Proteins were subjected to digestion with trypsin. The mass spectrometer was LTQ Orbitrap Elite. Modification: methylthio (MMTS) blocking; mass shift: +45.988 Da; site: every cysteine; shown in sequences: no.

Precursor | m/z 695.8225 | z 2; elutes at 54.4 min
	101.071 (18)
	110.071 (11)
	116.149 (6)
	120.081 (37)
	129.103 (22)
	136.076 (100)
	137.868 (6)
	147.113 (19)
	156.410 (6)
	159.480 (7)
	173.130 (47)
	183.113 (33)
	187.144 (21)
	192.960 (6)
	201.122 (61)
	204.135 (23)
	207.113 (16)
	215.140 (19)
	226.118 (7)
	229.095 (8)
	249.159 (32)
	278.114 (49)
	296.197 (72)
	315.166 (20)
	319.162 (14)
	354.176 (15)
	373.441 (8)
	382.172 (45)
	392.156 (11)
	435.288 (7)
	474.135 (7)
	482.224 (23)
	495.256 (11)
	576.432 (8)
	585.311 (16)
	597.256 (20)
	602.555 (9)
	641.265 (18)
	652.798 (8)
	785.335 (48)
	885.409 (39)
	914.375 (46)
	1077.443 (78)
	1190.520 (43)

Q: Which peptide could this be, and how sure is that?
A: VTLYESTDYN(deam)GK (high)

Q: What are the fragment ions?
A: 147.113 y1, 204.135 y2, 319.162 y3, 482.224 y4, 597.256 y5, 785.335 y7, 914.375 y8, 1077.443 y9, 1190.520 y10, 201.122 b2, 129.103 y1-H2O, 183.113 b2-H2O, 296.197 b3-H2O, 173.130 a2, 187.144 TL-CO internal, 215.140 TL internal, 136.076 imm(Y)

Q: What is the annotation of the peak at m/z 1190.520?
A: m/z 1190.520 = y10; the last 10 residues (LYESTDYNGK), charge 1+.